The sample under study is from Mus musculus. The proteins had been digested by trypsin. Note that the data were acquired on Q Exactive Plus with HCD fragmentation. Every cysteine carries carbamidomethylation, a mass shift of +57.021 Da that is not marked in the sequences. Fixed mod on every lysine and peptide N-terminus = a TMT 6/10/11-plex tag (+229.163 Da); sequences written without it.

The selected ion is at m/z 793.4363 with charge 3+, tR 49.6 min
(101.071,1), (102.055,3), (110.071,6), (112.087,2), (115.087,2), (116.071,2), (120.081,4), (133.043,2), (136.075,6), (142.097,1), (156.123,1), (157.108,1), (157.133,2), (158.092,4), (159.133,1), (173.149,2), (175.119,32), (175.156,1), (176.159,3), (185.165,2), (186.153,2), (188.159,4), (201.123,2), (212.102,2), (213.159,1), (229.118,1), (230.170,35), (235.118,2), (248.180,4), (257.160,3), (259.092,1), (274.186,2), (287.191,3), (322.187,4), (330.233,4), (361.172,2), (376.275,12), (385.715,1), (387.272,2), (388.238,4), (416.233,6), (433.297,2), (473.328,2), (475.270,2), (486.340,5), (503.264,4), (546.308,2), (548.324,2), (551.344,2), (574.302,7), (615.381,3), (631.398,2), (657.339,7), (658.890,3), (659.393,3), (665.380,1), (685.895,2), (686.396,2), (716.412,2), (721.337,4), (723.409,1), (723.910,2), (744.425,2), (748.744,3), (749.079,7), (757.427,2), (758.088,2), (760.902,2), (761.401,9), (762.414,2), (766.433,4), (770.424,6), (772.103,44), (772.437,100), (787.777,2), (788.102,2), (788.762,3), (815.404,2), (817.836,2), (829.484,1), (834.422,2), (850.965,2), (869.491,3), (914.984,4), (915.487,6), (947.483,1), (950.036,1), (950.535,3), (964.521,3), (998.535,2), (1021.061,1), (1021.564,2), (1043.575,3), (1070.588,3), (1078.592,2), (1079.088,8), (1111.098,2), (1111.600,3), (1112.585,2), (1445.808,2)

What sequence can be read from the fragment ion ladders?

The neutral mass calculated from the precursor m/z 793.4363 and charge 3+ is 2377.287 Da.

Reading the y ions from the C-terminus, with water plus a proton (19.018) as the start:
y1 175.119: +156.101 = R
y2 274.186: +99.067 = V
y3 387.272: +113.086 = L/I
y4 486.340: +99.068 = V
y5 615.381: +129.041 = E
y6 744.425: +129.044 = E
y? 1445.808: +701.383 = residues not identified by this step
Going from the last y ion to the whole peptide (MH+): 932.49 = residues not identified by this step

b ions, from the N-terminus, starting at a proton (1.007):
b1 287.191: +286.184 = G with the terminal +229.16
b2 416.233: +129.042 = E
b3 503.264: +87.031 = S
b4 574.302: +71.038 = A
b5 721.337: +147.035 = M(+15.99)
b6 834.422: +113.085 = L/I

From b 834.422, y 1445.808 and the neutral mass: 99.07 = V

These singly charged ions give only part of the sequence: GESAM(ox)LV<gap 701.383>EEVLVR. Each L may be isoleucine.

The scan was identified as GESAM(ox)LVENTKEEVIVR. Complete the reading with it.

Gap 701.383 -> ENTK(tmt) (701.391)
Calculated mass 2377.293 Da; observed 2377.287 Da.

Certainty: 99%
Peak assignments: 102.055 [imm(E)], 112.087 [imm(R-NH3)], 157.108 [y1-H2O], 158.092 [y1-NH3], 175.119 [y1], 230.170 [whole tag], 257.160 [y2-NH3], 274.186 [y2], 287.191 [b1], 387.272 [y3], 388.238 [a2], 416.233 [b2], 475.270 [a3], 486.340 [y4], 503.264 [b3], 546.308 [a4], 551.344 [y7++], 574.302 [b4], 615.381 [y5], 657.339 [b5-CH4SO], 658.890 [y9++], 659.393 [y9++ iso1], 721.337 [b5], 723.409 [y10++], 723.910 [y10++ iso1], 744.425 [y6], 770.424 [b6-CH4SO], 772.103 [precursor-CH4SO+++], 772.437 [precursor-CH4SO+++ iso1], 829.484 [y12++], 834.422 [b6], 869.491 [b7-CH4SO], 915.487 [b7-H2O], 998.535 [b8-CH4SO], 1445.808 [y10]